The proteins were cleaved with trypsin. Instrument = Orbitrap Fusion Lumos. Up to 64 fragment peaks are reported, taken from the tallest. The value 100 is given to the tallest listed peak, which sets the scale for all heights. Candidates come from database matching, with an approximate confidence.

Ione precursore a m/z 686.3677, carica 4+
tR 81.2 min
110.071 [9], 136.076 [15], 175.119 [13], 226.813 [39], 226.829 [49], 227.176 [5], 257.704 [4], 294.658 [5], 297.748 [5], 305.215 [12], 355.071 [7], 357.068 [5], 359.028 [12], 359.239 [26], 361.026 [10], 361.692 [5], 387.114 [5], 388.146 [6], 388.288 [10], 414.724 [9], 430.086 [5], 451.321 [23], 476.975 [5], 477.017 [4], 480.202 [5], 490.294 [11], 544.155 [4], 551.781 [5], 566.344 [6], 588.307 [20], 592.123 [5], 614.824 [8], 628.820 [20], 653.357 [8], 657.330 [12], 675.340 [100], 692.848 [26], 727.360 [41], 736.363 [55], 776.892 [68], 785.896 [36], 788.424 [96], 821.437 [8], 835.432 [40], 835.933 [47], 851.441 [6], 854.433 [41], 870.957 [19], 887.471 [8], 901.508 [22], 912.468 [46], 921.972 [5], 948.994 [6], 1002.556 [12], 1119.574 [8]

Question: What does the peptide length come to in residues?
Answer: 24 residues in total.

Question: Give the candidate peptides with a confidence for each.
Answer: (+304.21)-ANYSNPPAHGASVVATILSNDALR (firm)

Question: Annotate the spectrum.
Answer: immonium H = 110.071; immonium Y = 136.076; y1 = 175.119; internal-IL = 227.176; y5++ = 294.658; tag ion = 305.215; y3 = 359.239; internal-SNDA = 388.146; b2 = 490.294; y5 = 588.307; b9++ = 628.820; b3 = 653.357; b10++ = 657.330; y6 = 675.340; b11++ = 692.848; b12-H2O++ = 727.360; b12++ = 736.363; b13-H2O++ = 776.892; b13++ = 785.896; y7 = 788.424; b14++ = 835.432; b14++ isotope = 835.933; b5 = 854.433; b15++ = 870.957; y8 = 901.508; b16-H2O++ = 912.468; y9 = 1002.556; b8 = 1119.574

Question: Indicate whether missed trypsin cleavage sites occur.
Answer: None.

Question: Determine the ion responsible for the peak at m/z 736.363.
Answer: The ion b12++ gives the peak at m/z 736.363; it corresponds to the first 12 residues (ANYSNPPAHGAS), charge 2+.

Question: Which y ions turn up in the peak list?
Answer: y1, y3, y5, y6, y7, y8 and y9.

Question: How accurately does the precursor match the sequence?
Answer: The deviation from the calculated m/z of 686.3678 is -0.2 ppm.